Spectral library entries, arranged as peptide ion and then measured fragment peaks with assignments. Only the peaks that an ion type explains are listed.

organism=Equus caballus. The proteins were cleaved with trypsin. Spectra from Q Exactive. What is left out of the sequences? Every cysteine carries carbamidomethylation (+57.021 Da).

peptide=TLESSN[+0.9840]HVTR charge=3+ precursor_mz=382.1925
187.144,100.0 a2+
110.072,32.6 imm. H
512.295,23.5 y4+
375.236,22.8 y3+
276.167,20.6 y2+
175.119,19.4 y1+
256.651,17.4 y4++
215.139,14.9 b2+
456.713,14.7 y8-H2O++
102.056,14.0 imm. E
401.197,12.8 y7++
357.681,9.4 y6++
801.386,8.9 y7+
714.357,7.3 y6+
627.321,7.2 y5+
314.165,5.1 y5++
237.134,4.9 int. HV
305.159,4.0 y5-H2O++
243.134,4.0 int. LE
209.140,3.9 int. HV-CO
112.087,3.6 imm. R-NH3
158.092,3.3 y1-NH3+
348.674,3.0 y6-H2O++
253.093,2.7 int. N[+0.9840]H
197.129,2.6 b2-H2O+
392.192,2.6 y7-H2O++
225.098,2.5 int. N[+0.9840]H-CO
340.125,1.6 int. SN[+0.9840]H
Chance of being right: 99%

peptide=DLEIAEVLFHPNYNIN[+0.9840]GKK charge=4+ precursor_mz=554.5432
201.124,100.0 a2+
136.076,47.6 imm. Y
110.072,32.2 imm. H
129.103,31.2 y1-H2O+
229.119,28.6 b2+
120.081,25.3 imm. F
215.139,24.0 int. LE-CO
201.087,19.9 int. AE
1048.545,17.6 y9+
447.257,15.0 y4+
102.056,13.4 imm. E
147.113,12.3 y1+
173.093,11.8 int. AE-CO
358.162,10.7 b3+
332.230,9.5 y3+
285.134,8.8 int. FH
130.087,8.3 y1-NH3+
300.156,7.3 int. AEV
257.140,6.8 int. FH-CO
398.219,6.0 int. LFH
185.129,5.8 int. IA
157.134,5.3 int. IA-CO
1031.526,5.0 y9-NH3+
186.124,4.1 int. GK
593.305,3.9 y10++
314.172,3.8 int. EIA
772.912,3.7 y13++
497.288,3.4 int. VLFH
489.209,3.3 int. PNYN
243.134,3.3 int. LE
1185.593,3.1 y10+
717.319,3.1 int. PNYNIN[+0.9840]
235.119,3.0 int. HP
837.445,3.0 y7+
723.381,3.0 y12++
301.152,2.8 int. N[+0.9840]GK
872.954,2.7 y15++
212.103,2.7 int. PN
Chance of being right: 98%